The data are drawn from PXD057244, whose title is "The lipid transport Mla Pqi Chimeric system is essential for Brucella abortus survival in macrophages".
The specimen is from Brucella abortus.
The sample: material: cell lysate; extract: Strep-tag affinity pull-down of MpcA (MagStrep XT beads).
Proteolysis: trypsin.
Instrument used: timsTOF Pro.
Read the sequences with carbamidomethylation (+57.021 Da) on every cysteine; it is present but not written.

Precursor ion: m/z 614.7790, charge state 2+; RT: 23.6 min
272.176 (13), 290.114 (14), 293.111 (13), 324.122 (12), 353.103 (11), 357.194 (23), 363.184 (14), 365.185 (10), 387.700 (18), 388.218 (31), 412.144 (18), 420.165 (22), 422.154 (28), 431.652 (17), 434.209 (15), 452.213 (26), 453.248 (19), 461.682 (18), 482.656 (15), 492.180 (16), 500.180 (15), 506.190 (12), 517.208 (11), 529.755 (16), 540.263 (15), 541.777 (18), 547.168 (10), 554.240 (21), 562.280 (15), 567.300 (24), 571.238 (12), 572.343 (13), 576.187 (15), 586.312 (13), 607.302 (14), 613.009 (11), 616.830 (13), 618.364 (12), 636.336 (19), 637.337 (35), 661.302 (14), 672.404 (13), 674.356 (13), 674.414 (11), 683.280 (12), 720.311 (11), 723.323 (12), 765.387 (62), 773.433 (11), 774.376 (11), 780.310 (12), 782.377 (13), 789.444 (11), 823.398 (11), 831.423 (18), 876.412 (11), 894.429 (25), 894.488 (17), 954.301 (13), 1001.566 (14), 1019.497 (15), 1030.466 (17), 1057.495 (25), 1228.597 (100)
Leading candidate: GNYEEAISM(+15.99)AK
Estimated probability: 0.99
Mods: oxidation on M9
Molecular formula: C51H81N13O20S
Theoretical neutral mass: 1227.5442 Da
Precursor mass error: -0.6 ppm
Cleavages seen: 6 of 10
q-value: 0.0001
Protein match: Outer membrane protein assembly factor BamD (comL, Q57C87)
Position in protein: 98-108
Measured neutral mass: 1227.543 Da
Annotated peaks: y3 365.19; y4 452.21; y6 636.34; y7 765.39; y8 894.43; y9 1057.50; y4-CH4SO 388.22; y4-H2O 434.21; y6-CH4SO 572.34; y8-H2O 876.41; b5-NH3 576.19